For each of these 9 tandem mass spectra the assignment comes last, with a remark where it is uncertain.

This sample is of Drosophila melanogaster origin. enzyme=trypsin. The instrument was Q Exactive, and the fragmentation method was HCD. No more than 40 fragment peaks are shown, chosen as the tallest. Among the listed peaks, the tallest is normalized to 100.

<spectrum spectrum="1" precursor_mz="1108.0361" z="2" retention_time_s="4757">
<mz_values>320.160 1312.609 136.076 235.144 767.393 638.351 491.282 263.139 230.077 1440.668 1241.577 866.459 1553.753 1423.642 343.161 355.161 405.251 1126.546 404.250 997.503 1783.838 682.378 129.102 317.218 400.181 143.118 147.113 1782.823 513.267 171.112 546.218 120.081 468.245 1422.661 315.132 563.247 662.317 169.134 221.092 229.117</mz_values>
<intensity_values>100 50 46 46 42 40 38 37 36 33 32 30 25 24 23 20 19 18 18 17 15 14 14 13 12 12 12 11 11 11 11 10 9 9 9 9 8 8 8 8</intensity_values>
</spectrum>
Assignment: VYGLN(deam)NIQADEMVEFSSGLK
Probability: 0.60
Close rivals: VYGLNN(deam)IQADEMVEFSSGLK (confidence 0.40)
Localization is not certain.
Peak labels for the leading candidate:
120.081	imm. F
129.102	y1-H2O+
136.076	imm. Y
143.118	int. GL-CO
147.113	y1+
171.112	int. GL
221.092	int. YG
229.117	int. LN(deam)
230.077	int. N(deam)N
235.144	a2+
263.139	b2+
315.132	int. QAD
317.218	y3+
320.160	b3+
343.161	int. LN(deam)N
400.181	int. GLN(deam)N
404.250	y4+
491.282	y5+
638.351	y6+
662.317	b6+
767.393	y7+
866.459	y8+
997.503	y9+
1126.546	y10+
1241.577	y11+
1312.609	y12+
1422.661	y13-H2O+
1423.642	y13-NH3+
1440.668	y13+
1553.753	y14+
1782.823	y16+
1783.838	y16+ isotope

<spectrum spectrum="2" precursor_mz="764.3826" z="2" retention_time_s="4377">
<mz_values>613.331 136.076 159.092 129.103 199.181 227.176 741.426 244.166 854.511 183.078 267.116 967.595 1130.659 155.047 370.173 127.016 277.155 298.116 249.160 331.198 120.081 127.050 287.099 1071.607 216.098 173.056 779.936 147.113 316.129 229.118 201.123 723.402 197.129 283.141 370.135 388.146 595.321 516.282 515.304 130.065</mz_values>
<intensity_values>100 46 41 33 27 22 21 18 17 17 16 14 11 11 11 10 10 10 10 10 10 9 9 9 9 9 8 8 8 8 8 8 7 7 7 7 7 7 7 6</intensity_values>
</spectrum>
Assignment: LLISGMLMEYDNK via the M+1 peak
Probability: 0.25
Close rivals: another sequence or form (confidence 0.75)
Peak labels:
129.103	y1-H2O+
136.076	imm. Y
147.113	y1+
199.181	a2+
227.176	b2+

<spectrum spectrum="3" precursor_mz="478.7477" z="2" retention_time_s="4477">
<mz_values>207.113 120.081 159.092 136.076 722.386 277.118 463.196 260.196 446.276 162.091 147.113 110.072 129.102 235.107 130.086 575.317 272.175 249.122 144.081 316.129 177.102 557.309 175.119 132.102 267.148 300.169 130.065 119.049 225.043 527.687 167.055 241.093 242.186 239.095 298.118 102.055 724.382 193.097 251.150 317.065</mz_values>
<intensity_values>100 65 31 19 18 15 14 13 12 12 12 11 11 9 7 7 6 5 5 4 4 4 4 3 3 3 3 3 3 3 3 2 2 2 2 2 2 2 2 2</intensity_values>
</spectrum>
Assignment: SFFEWLK
Probability: 0.99
Modifications: none | Mass error: +0.5 ppm | Share of listed intensity explained: 80% | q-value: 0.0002 | Specificity: one end was not made by the enzyme
Peak labels:
102.055	imm. E
120.081	imm. F
129.102	y1-H2O+
130.086	y1-NH3+
147.113	y1+
159.092	imm. W
207.113	a2+
235.107	b2+
242.186	y2-H2O+
249.122	int. FE-CO
260.196	y2+
272.175	int. WL-CO
277.118	int. FE
298.118	int. EW-H2O
300.169	int. WL
316.129	int. EW
446.276	y3+
463.196	int. FEW
557.309	y4-H2O+
575.317	y4+
722.386	y5+

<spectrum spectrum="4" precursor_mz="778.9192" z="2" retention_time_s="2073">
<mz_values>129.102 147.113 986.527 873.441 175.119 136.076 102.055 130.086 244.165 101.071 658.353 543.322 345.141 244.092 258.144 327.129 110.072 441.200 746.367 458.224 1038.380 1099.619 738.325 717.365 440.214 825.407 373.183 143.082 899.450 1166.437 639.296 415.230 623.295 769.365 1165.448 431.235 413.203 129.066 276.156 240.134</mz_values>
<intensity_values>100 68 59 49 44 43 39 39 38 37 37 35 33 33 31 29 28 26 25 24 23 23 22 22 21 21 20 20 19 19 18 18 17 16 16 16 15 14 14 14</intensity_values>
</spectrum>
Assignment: QDTLILSQN(deam)KGNPK
Probability: 0.98
Modifications: deamidation on N9 | Mass error: +2.1 ppm | Share of listed intensity explained: 56% | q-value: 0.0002
Peak labels:
101.071	a1+
129.102	y1-H2O+
130.086	y1-NH3+
147.113	y1+
244.092	b2+
244.165	y2+
327.129	b3-H2O+
345.141	b3+
415.230	y4+
440.214	b4-H2O+
441.200	b4-NH3+
458.224	b4+
543.322	y5+
658.353	y6+
873.441	y8+
986.527	y9+
1099.619	y10+

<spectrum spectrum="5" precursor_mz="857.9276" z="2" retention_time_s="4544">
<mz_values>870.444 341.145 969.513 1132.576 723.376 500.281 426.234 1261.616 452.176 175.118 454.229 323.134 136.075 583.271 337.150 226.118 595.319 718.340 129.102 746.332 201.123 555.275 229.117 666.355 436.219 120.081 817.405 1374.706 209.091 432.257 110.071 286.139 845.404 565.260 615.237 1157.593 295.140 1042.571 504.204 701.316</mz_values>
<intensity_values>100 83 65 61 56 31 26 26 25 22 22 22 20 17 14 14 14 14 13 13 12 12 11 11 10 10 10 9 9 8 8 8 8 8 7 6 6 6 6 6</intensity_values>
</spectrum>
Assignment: KN(-nh3)DLEYVFGAYGSLR
Probability: 0.70
Close rivals: another sequence or form (confidence 0.30)
Peak labels:
120.081	imm. F
136.075	imm. Y
175.118	y1+
201.123	int. SL
209.091	b2-NH3+
226.118	b2+
229.117	int. DL
323.134	b3-H2O+
341.145	b3+
426.234	a4+
432.257	y4+
436.219	b4-H2O+
454.229	b4+
555.275	a5+
565.260	b5-H2O+
583.271	b5+
595.319	y5+
666.355	y6+
718.340	a6+
723.376	y7+
746.332	b6+
817.405	a7+
845.404	b7+
870.444	y8+
969.513	y9+
1132.576	y10+
1261.616	y11+
1374.706	y12+

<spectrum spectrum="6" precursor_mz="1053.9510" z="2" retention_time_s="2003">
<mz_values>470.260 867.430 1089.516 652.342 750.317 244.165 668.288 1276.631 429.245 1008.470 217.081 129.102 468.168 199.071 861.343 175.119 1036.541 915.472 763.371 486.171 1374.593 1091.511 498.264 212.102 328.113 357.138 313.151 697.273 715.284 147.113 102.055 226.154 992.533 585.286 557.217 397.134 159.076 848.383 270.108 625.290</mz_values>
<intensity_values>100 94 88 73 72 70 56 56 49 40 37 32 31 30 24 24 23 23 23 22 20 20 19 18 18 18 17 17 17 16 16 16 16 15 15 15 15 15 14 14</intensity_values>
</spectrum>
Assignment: ESESAAGTPVNADQPGS(ph)PNAK
Probability: 0.90
Modifications: phosphorylation on S17 | Mass error: -1.3 ppm | Share of listed intensity explained: 39% | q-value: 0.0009
Peak labels:
102.055	a1+
129.102	y1-H2O+
147.113	y1+
199.071	b2-H2O+
217.081	b2+
328.113	b3-H2O+
429.245	y4+
498.264	y5-H3PO4+
557.217	b6-H2O+
625.290	int. PVNADQ
652.342	y7-H3PO4+
715.284	b8-H2O+
750.317	y7+
861.343	y8-NH3+
1276.631	y13-H3PO4+
1374.593	y13+

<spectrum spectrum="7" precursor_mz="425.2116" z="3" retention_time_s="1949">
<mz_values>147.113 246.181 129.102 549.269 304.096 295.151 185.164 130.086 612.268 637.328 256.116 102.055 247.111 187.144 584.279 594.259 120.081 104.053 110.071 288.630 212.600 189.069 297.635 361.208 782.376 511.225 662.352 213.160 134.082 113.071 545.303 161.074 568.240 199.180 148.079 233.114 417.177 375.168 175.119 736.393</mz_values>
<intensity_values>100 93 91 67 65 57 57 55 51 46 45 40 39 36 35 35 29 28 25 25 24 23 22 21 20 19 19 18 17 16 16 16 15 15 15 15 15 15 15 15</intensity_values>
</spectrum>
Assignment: R(cit)HESTLGMDVK
Probability: 0.60
Close rivals: another sequence or form (confidence 0.40)
Peak labels:
102.055	imm. E
104.053	imm. M
110.071	imm. H
129.102	y1-H2O+
130.086	y1-NH3+
147.113	y1+
148.079	b2++
161.074	int. GM-CO
189.069	int. GM
212.600	b3++
246.181	y2+
247.111	b4-H2O++
256.116	b4++
295.151	b2+
297.635	b5-H2O++
304.096	int. GMD
361.208	y3+
417.177	int. LGMD
511.225	b4+
549.269	y5+
584.279	a5+
594.259	b5-H2O+
612.268	b5+
662.352	y6+
782.376	b7+

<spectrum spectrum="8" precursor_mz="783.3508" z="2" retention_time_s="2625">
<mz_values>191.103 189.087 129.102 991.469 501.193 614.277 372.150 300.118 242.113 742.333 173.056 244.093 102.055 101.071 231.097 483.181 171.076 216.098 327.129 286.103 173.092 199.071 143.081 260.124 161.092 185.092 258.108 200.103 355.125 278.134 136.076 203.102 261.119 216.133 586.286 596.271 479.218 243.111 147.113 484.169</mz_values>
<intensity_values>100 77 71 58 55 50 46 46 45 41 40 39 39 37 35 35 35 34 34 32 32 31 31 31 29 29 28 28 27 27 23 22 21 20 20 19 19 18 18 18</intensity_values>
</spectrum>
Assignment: N(deam)GAQELQNTTTESTA
Probability: 0.98
Modifications: deamidation on N1 | Mass error: +1.1 ppm | Share of listed intensity explained: 69% | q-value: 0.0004
Peak labels:
101.071	imm. Q
102.055	imm. E
161.092	int. ST-CO
171.076	int. ST-H2O
173.056	b2+
173.092	y2-H2O+
185.092	int. TT-H2O
189.087	int. ST
191.103	y2+
200.103	int. AQ
203.102	int. TT
216.098	a3+
231.097	int. TE
243.111	int. QN
244.093	b3+
258.108	int. QE
260.124	y3-H2O+
278.134	y3+
355.125	b4-NH3+
372.150	b4+
483.181	b5-H2O+
484.169	b5-NH3+
501.193	b5+
586.286	a6+
596.271	b6-H2O+
614.277	b6+
742.333	b7+

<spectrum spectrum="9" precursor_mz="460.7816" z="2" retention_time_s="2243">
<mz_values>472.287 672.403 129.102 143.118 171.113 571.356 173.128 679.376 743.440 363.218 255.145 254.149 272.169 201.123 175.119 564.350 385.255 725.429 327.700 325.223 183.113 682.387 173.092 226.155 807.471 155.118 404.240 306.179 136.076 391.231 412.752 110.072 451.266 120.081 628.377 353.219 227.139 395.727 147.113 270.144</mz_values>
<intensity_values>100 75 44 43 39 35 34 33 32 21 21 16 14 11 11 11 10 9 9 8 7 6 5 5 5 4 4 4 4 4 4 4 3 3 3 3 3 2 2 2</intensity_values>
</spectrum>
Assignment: LKDLYIR
Probability: 0.85
Close rivals: another sequence or form (confidence 0.15)
Modifications: none | Mass error: -0.5 ppm | Share of listed intensity explained: 12% | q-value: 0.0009
Peak labels:
136.076	imm. Y
175.119	y1+
227.139	b4-NH3++
395.727	y6-NH3++
404.240	y6++
451.266	y3+
564.350	y4+
679.376	y5+
807.471	y6+